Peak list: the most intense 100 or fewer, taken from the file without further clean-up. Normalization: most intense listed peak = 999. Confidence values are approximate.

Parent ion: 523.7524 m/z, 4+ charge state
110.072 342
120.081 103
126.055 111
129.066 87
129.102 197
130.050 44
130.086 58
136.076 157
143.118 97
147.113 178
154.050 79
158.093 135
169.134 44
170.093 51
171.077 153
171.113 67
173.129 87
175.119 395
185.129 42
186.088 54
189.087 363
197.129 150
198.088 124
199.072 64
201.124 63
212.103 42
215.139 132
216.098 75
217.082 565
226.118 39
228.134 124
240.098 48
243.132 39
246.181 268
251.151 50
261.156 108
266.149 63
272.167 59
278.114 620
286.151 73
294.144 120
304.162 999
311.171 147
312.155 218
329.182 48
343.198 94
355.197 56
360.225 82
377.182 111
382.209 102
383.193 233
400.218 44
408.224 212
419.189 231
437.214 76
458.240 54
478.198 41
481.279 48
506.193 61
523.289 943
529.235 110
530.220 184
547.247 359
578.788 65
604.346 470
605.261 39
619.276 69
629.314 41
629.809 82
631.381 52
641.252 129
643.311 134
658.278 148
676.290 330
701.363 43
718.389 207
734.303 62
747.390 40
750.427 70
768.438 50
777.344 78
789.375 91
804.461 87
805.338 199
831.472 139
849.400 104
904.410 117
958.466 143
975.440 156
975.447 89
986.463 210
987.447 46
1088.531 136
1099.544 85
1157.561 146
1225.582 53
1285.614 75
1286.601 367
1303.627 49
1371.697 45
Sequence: QSLAVAC[Carbamidomethyl]HHLGEIEQDER
Estimated probability: 0.99
Not ruled out: none close
Chemical formula: C86H138N28O31S
Error: +0.1 ppm
Neutral mass: 2090.980 Da
Order not fixed by the main ion series: Q1-S2, V5-H8, G11-E12
Fragment annotation: 175.12: y1; 304.16: y2; 419.19: y3; 547.25: y4; 676.29: y5; 789.38: y6; 975.44: y8; 1088.53: y9; 1225.58: y10; 216.10: b2; 329.18: b3; 400.22: b4; 1303.63: b12; 158.09: y1-NH3; 286.15: y2-H2O; 529.24: y4-H2O; 530.22: y4-NH3; 658.28: y5-H2O; 198.09: b2-H2O; 199.07: b2-NH3; 311.17: b3-H2O; 312.16: b3-NH3; 382.21: b4-H2O; 383.19: b4-NH3; 481.28: b5-H2O; 849.40: b8-H2O; 986.46: b9-H2O; 987.45: b9-NH3; 1099.54: b10-H2O; 1157.56: b11-NH3; 578.79: b11-H2O^2; 1285.61: b12-H2O; 1286.60: b12-NH3; 643.31: b12-H2O^2; 143.12: internal-AV-CO; 171.11: internal-AV; 173.13: internal-SL-CO; 185.13: internal-LA; 201.12: internal-SL; 215.14: internal-EI-CO; 243.13: internal-EI; 251.15: internal-HL; 437.21: internal-HLGE; 506.19: internal-AC[Carbamidomethyl]HH; 110.07: imm H

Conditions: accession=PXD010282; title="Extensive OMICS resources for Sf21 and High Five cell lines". The study's record names Spodoptera frugiperda and Trichoplusia ni. Sample details: strain: Sf21; material: cells; extract: tryptic peptides, high pH reversed-phase prefractionated; method: MaxQuant Andromeda peak list, HCD FTMS. The protease here was trypsin. Note that fragments of known charge are reported as if singly charged.